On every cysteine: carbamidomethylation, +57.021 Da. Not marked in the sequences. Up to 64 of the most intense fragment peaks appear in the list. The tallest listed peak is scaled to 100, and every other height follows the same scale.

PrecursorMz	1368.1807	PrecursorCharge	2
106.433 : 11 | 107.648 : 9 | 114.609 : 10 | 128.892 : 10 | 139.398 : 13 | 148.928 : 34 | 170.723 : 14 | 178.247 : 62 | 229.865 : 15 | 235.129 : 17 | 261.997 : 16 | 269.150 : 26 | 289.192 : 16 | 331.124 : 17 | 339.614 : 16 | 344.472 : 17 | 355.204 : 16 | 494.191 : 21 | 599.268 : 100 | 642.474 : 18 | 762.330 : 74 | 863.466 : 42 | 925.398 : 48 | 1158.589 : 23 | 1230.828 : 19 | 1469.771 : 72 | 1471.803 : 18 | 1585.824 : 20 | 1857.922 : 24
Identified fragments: y8 863.47, y11 +HSA 1158.59, y14 +PLT 1469.77, b2 +[Delta:H(2)C(2)]-IE 269.15, b5 +SNE 599.27, b6 +Y 762.33, b7 +Y 925.40, internal ESN 331.12, internal SNEY 494.19
Match: [Delta:H(2)C(2)]-IESNEYYLIDPLTHSAPYLTNGAK
Estimated confidence: possible, 40%
Alternative assignments: something else [possible, 60%]

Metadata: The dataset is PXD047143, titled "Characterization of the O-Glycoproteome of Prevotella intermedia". The origin of the sample is Prevotella intermedia ATCC 25611 = DSM 20706. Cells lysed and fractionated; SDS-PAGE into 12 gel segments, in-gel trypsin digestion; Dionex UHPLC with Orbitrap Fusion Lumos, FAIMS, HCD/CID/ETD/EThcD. Conditions of this sample: strain: ATCC 25611. Cleavage enzyme: trypsin. The data come from Orbitrap Fusion Lumos.